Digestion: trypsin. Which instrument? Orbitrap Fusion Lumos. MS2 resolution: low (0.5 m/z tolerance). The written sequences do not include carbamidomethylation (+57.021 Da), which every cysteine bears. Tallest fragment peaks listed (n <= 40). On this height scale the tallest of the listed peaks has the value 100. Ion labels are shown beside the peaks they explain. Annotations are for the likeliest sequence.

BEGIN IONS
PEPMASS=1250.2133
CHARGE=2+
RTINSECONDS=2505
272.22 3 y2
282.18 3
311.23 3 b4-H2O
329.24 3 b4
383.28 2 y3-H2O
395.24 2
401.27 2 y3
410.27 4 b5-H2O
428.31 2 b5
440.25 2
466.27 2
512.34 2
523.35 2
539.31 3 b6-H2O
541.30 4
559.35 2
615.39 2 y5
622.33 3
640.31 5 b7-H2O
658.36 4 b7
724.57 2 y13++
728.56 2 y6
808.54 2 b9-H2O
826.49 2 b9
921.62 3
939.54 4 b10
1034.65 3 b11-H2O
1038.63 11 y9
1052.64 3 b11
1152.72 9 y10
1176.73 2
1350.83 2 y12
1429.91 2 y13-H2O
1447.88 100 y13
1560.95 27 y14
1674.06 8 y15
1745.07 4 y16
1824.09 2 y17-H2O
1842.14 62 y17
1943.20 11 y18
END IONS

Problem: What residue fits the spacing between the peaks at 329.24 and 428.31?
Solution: The gap comes to 99.07. The residue that fits is valine (V), residue mass 99.07.

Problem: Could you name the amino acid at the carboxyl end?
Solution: The residue is arginine (R).

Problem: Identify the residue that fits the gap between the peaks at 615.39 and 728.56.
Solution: Subtraction gives 113.17, which matches the residue mass of leucine or isoleucine (L/I) (113.08).

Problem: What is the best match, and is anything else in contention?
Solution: AGVTVETPALLPVVNPNVLTIEPR (confident)

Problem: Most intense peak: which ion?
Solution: You are looking at y13 at m/z 1447.88, which corresponds to the last 13 residues (PVVNPNVLTIEPR), charge 1+.